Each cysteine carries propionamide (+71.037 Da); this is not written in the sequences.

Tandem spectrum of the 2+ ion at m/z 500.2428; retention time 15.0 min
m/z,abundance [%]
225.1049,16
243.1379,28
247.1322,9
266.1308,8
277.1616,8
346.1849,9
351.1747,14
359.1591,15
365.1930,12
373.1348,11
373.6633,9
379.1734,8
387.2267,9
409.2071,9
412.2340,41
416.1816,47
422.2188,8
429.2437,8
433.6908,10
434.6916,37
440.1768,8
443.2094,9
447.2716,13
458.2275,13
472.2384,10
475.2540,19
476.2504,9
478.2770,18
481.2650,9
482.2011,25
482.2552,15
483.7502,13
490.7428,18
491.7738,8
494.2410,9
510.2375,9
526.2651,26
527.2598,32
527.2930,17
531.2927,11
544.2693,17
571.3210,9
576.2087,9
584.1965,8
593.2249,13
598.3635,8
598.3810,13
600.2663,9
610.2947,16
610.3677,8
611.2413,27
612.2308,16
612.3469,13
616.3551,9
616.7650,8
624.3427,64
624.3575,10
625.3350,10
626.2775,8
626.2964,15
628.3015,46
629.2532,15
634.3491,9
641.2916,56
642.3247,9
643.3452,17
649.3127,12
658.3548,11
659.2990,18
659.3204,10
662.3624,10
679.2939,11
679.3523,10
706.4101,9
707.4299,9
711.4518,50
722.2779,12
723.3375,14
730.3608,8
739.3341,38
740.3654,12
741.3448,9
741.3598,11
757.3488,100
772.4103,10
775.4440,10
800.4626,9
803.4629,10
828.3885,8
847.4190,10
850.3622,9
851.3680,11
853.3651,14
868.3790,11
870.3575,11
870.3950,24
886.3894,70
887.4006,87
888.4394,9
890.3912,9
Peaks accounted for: 412.2340 is y3+ +HQK, 527.2598 is y4+ +D, 628.3015 is y5+ +T, 757.3488 is y6+ +E, 379.1734 is y6++, 886.3894 is y7+ +E, 243.1379 is b2+ +LE, 853.3651 is b7+, 510.2375 is y4-NH3+, 610.2947 is y5-H2O+, 739.3341 is y6-H2O+, 868.3790 is y7-H2O+, 434.6916 is y7-H2O++, 482.2011 is int. TDHQ
First choice: LEETDHQK
Probability correct: 0.99
Mods: none | Intensity explained: 28% | Cleavages seen: 6 of 7 | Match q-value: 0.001 | Source protein: Plectin (PLEC, Q15149) | Position in protein: 2332-2339 | Observed mass: 998.471 Da | Residues whose order the peaks leave open: H6-Q7

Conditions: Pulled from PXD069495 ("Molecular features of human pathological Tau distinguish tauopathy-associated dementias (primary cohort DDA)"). Derived from Homo sapiens. Conditions of this sample: material: cerebral cortex; clinical group: chronic traumatic encephalopathy; extract: sarkosyl-insoluble fraction. Protease: trypsin. Mass spectrometer: timsTOF Pro.